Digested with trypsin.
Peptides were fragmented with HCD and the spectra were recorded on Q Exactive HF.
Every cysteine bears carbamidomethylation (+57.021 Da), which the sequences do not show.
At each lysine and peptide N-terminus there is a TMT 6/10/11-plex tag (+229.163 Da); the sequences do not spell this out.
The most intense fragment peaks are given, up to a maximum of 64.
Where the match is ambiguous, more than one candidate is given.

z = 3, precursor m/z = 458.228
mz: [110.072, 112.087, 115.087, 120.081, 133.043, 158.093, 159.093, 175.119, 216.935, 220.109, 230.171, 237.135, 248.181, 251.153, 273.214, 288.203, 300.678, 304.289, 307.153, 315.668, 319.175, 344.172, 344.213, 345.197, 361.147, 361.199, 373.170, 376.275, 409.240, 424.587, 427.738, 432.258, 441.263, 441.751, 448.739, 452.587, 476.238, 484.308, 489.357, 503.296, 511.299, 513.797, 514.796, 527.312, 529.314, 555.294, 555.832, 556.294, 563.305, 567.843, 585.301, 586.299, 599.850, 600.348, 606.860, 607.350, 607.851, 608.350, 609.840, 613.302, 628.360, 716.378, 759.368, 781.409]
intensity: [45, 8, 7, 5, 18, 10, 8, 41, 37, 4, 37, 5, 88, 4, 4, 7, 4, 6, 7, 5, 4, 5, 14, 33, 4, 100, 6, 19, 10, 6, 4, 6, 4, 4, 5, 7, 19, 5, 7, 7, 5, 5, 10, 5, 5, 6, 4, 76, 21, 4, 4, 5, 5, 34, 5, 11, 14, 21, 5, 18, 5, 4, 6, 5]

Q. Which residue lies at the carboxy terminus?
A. Arginine, written R.

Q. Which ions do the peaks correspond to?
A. 175.119 is y1 +R; 288.203 is y2 +I; 432.258 is y4 +SG; 503.296 is y5 +A; 600.348 is y6 +P; 300.678 is y6 2+; 345.197 is b1 +N[Deamidated]; 476.238 is b2 +M; 613.302 is b3 +H; 307.153 is b3 2+; 158.093 is y1-NH3; 585.301 is a3; 110.072 is immonium H; 112.087 is immonium R-NH3; 133.043 is immonium C(cam); 230.171 is cleaved tag

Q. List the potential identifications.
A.
* N[Deamidated]MHCPASGIR (95%)

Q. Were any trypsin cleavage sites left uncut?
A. No missed sites.